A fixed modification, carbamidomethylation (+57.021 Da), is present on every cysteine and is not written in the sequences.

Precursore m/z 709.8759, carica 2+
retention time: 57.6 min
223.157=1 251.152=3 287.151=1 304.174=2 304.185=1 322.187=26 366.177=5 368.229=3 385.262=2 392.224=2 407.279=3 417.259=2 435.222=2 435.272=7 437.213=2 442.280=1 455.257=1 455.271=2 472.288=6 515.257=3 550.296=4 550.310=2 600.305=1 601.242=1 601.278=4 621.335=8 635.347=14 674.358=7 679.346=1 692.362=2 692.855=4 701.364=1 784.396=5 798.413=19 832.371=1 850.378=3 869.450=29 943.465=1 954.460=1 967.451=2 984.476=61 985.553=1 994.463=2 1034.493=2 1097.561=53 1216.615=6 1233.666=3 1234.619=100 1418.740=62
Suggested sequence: AIHLDAYYSPLR
Reliability: 99%
Could also be: nothing close
Modified residues: none | Theoretical neutral mass: 1417.7354 Da | Error: +1.3 ppm | Bond coverage: 9 of 11 | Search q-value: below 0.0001 | Measured neutral mass: 1417.737 Da
Fragment matches: y10 = 1234.619; prec = 1418.740; y8 = 984.476; y9 = 1097.561; y7 = 869.450; b3 = 322.187; y6 = 798.413; y5 = 635.347; b6 = 621.335; b4 = 435.272; y11^2 = 674.358; y10-H2O = 1216.615; y4 = 472.288; b7 = 784.396; int HLD = 366.177; b5 = 550.296; int IH = 251.152; y3-NH3 = 368.229; b3-H2O = 304.174; y8-NH3 = 967.451; b4-H2O = 417.259; b9 = 1034.493; int HLDA = 437.213; y4-NH3 = 455.257; int IH-CO = 223.157; prec-NH3^2 = 701.364

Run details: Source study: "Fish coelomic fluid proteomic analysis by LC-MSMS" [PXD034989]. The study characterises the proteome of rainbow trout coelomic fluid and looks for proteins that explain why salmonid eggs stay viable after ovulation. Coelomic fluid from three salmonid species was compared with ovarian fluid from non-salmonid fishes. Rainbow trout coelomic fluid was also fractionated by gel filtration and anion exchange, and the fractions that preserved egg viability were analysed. The protease used was trypsin. Recorded on timsTOF Pro.